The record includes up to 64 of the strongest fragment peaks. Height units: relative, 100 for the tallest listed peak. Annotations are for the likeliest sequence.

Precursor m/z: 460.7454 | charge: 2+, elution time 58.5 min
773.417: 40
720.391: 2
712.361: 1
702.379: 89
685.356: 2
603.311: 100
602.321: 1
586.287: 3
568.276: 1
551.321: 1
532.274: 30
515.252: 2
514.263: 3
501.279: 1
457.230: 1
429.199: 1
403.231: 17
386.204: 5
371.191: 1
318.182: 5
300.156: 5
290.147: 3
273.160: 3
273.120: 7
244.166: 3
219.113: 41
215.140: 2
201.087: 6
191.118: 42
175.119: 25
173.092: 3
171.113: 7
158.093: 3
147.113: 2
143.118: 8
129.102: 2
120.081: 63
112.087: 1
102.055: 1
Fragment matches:
175.12 y1 +R
403.23 y3 +VD[Methyl]
532.27 y4 +E
603.31 y5 +A
702.38 y6 +V
773.42 y7 +A
219.11 b2 +FA
318.18 b3 +V
158.09 y1-NH3
386.20 y3-NH3
514.26 y4-H2O
515.25 y4-NH3
586.29 y5-NH3
685.36 y6-NH3
191.12 a2
143.12 int. AV-CO
171.11 int. AV
173.09 int. AE-CO
201.09 int. AE
300.16 int. VAE
371.19 int. AVAE
429.20 int. AEVD[Methyl]
102.06 imm E
112.09 imm R-NH3
120.08 imm F
Proposed peptide: FAVAEVD[Methyl]R (very weak); FAVAE[Methyl]VDR (very weak)
The peaks do not settle the modification site.
Measured neutral mass: 919.476 Da

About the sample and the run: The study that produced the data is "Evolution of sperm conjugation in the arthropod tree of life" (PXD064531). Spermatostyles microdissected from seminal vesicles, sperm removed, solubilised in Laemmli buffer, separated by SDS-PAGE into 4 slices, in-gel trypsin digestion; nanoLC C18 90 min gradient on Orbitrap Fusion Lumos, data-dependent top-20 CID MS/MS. Sample details: organism: Cuerna striata; material: spermatostyles (pooled from several males); extract: SDS-PAGE gel slice, in-gel tryptic digest; fraction: gel slice 2. Enzymatic digestion was performed using trypsin. Note that the instrument was Orbitrap Fusion Lumos.